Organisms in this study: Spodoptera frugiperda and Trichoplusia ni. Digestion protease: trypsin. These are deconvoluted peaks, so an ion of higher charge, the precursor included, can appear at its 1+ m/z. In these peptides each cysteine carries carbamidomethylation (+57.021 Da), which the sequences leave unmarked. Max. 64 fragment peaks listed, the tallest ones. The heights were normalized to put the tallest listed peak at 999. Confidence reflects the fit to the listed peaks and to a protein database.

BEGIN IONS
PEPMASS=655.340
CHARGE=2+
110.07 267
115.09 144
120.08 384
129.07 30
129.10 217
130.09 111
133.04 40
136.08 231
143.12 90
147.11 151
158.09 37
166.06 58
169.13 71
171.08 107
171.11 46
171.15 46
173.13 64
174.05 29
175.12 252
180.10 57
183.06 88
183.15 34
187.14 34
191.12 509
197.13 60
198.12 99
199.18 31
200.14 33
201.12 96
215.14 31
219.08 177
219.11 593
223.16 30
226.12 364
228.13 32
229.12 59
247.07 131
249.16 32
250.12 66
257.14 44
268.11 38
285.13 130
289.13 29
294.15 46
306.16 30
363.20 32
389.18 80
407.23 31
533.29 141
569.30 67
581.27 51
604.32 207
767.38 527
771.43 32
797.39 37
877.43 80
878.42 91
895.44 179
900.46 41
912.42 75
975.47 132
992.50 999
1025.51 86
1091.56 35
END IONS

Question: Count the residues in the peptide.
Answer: The peptide is 12 residues long.

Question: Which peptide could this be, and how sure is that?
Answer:
1. AFVPQYAGGIMR | 0.99

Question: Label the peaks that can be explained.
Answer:
120.08,imm F
129.07,internal AG
136.08,imm Y
143.12,internal GI-CO
158.09,y1-NH3
169.13,internal VP-CO
171.11,internal GI
175.12,y1
191.12,a2
197.13,internal VP
198.12,internal PQ-CO
219.11,b2
226.12,internal PQ
228.13,internal GGI
289.13,y2-NH3
306.16,y2
389.18,internal PQY
533.29,y5
604.32,y6
767.38,y7
878.42,y8-NH3
895.44,y8
975.47,y9-NH3
992.50,y9
1091.56,y10

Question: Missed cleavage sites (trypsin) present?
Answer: None present.

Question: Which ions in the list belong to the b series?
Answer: b2.